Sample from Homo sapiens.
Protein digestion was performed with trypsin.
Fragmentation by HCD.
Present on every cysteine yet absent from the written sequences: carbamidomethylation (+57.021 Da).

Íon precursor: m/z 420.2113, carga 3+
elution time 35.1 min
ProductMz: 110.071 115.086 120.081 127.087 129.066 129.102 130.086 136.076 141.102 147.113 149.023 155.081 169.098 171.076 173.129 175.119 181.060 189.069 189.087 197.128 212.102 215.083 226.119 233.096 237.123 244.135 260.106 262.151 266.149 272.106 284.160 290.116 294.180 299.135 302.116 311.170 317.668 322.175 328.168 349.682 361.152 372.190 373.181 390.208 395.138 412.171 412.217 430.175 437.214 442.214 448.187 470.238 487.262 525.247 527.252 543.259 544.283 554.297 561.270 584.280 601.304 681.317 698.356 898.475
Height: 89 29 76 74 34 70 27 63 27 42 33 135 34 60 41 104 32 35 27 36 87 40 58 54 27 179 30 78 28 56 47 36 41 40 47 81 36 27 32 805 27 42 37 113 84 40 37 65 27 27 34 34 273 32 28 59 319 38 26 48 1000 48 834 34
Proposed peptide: AGMTSLPGGPQSR [0.99]
Formula: C51H87N17O18S
Error: -1.2 ppm
Explained intensity: 78%
Cleavages seen: 11 of 12
From protein: Disintegrin and metalloproteinase domain-containing protein 33 (ADAM33, Q9BZ11)
Residues: 188-200
Observed mass: 1257.612 Da
Order taken from the database: A1-G2
Fragment annotation: 127.087 is int PG-CO, 129.066 is b2, 155.081 is int PG, 171.076 is int TS-H2O, 175.119 is y1, 189.069 is int GM, 189.087 is int TS, 212.102 is int PGG, 215.083 is int MT-H2O, 226.119 is int PQ, 233.096 is int MT, 244.135 is y4++, 260.106 is b3, 262.151 is y2, 272.106 is int GMT-H2O, 290.116 is int GMT, 349.682 is y7++, 361.152 is b4, 373.181 is y3-NH3, 390.208 is y3, 430.175 is b5-H2O, 437.214 is int PGGPQ, 448.187 is b5, 470.238 is y4-NH3, 487.262 is y4, 527.252 is y5-NH3, 543.259 is b6-H2O, 544.283 is y5, 561.270 is b6, 584.280 is y6-NH3, 601.304 is y6, 698.356 is y7, 898.475 is y9